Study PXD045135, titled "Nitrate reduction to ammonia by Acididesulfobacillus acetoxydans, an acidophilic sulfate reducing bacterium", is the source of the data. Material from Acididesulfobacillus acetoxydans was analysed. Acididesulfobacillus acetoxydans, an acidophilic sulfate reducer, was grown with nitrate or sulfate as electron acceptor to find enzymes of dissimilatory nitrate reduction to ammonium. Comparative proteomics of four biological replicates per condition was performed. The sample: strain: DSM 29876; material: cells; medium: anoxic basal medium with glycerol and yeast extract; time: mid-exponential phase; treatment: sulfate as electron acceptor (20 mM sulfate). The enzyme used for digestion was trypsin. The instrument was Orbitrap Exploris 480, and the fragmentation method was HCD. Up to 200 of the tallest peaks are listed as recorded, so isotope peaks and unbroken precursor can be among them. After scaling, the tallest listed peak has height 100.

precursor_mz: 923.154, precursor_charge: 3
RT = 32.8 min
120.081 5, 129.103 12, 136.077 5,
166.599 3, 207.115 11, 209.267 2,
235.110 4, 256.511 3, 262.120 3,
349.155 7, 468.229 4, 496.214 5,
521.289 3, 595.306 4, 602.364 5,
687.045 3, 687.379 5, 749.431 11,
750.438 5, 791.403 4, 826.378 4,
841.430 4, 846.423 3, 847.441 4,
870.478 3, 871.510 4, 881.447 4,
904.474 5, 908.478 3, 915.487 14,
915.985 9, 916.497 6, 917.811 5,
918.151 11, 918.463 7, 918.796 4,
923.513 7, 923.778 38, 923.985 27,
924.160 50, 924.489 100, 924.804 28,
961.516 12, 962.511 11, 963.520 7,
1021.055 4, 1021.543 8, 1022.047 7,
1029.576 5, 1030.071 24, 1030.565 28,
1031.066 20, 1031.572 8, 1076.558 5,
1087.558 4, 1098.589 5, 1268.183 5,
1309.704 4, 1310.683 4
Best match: SFNFVDPRPYIKDINPDFPTRTK
Confidence: fairly high
Not ruled out: none found
Elemental formula: C128H191N33O36
Calculated mass: 2766.4129 Da
Matched intensity: 19%
Bonds covered: 7 of 22
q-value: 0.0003
Protein: Hdr-like menaquinol oxidoreductase iron-sulfur subunit 1 (DEACI_0675, A0A8S0XAK9)
Protein's organism: Acididesulfobacillus acetoxydans
Measured neutral mass: 2766.440 Da
Residues the ladder does not order: S1-F2, V5-D6, P7-N15, P16-D17, P19-K23
Peak labels:
| m/z | ion |
|---|---|
| 120.081 | immonium F |
| 129.103 | y1-H2O |
| 136.077 | immonium Y |
| 207.115 | a2 |
| 235.110 | b2 |
| 349.155 | b3 |
| 468.229 | a4 |
| 496.214 | b4 |
| 602.364 | y5 |
| 749.431 | y6 |
| 750.438 | y6 M+1 |
| 847.441 | y7-NH3 |
| 961.516 | y8 |
| 962.511 | y8 M+1 |
| 963.520 | y8 M+2 |
| 1021.055 | y17-NH3++ |
| 1029.576 | y17++ |